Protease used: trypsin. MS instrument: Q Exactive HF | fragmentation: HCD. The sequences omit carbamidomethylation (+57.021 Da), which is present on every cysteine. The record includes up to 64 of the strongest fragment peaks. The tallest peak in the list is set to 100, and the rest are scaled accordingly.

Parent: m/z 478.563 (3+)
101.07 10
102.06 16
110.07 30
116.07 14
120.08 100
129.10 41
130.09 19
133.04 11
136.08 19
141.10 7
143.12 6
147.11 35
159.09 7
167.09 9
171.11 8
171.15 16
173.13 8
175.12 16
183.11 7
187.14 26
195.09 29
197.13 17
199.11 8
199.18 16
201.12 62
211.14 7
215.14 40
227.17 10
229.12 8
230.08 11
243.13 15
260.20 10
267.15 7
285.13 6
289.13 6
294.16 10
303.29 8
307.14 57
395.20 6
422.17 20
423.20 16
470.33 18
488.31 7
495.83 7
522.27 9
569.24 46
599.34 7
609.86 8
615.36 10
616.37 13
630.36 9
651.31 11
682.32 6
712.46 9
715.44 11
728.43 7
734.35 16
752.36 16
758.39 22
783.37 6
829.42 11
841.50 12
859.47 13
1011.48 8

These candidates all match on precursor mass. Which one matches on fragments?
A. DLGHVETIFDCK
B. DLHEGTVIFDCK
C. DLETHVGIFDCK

A, DLGHVETIFDCK.

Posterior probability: 0.99
Fragment matches: y1 +K = 147.11 | y2 +C = 307.14 | y3 +D = 422.17 | y4 +F = 569.24 | y4²⁺ = 285.13 | y5 +I = 682.32 | y6 +T = 783.37 | y8 +VE = 1011.48 | b2 +DL = 229.12 | b4 +GH = 423.20 | b5 +V = 522.27 | b6 +E = 651.31 | b7 +T = 752.36 | y1-H2O = 129.10 | y1-NH3 = 130.09 | y2-H2O = 289.13 | b7-H2O = 734.35 | a2 = 201.12 | a4 = 395.20 | internal LG-CO = 143.12 | internal GH-CO = 167.09 | internal LG = 171.11 | internal TI-CO = 187.14 | internal GH = 195.09 | internal TI-H2O = 197.13 | internal TI = 215.14 | internal GHV = 294.16 | imm(E) = 102.06 | imm(H) = 110.07 | imm(F) = 120.08 | imm(C(cam)) = 133.04